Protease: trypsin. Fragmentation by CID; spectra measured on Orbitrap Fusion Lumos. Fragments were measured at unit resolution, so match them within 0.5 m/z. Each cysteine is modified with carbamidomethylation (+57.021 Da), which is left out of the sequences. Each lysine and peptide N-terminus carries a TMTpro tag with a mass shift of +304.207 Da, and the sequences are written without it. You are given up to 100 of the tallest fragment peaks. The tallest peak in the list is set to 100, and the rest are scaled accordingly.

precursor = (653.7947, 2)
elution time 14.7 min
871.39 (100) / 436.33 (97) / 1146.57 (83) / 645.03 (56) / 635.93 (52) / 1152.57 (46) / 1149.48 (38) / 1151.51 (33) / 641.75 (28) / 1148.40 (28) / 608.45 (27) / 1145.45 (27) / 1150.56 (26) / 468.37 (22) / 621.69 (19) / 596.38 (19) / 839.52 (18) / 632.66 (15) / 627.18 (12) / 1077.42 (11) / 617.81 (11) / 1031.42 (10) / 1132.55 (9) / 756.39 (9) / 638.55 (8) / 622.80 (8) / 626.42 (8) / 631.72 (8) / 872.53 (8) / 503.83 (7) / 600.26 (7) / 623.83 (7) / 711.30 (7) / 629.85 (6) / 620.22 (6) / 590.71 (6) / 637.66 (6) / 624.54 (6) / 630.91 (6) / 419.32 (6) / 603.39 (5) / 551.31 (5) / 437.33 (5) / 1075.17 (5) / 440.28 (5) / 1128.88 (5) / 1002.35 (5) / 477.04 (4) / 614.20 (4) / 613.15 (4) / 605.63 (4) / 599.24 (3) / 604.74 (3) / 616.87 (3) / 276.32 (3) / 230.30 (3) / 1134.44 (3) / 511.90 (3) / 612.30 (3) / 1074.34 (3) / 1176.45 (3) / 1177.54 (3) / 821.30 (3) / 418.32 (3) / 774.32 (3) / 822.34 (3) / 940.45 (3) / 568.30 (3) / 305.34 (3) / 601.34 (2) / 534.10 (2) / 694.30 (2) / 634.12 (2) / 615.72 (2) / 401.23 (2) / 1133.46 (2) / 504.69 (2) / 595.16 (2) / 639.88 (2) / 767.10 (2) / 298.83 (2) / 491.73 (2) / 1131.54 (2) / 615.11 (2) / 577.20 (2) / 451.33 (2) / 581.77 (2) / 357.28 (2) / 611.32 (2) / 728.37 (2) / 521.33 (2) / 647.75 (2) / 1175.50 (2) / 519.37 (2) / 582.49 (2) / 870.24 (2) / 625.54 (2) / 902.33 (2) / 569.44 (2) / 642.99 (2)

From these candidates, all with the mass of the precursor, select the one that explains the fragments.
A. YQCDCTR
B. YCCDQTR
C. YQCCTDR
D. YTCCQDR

Answer: A

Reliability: firm
Peak identities: y3-H2O 418.32, y3-NH3 419.32, y3 436.33, y3 M+1 437.33, a1 440.28, b1 468.37, y4 551.31, a2 568.30, b2 596.38, precursor-H2O(2+) 645.03, y5-NH3 694.30, y5 711.30, b3 756.39, y6-H2O 821.30, y6 839.52, b4 871.39, b4 M+1 872.53, b5 1031.42, b6 1132.55, b6 M+1 1133.46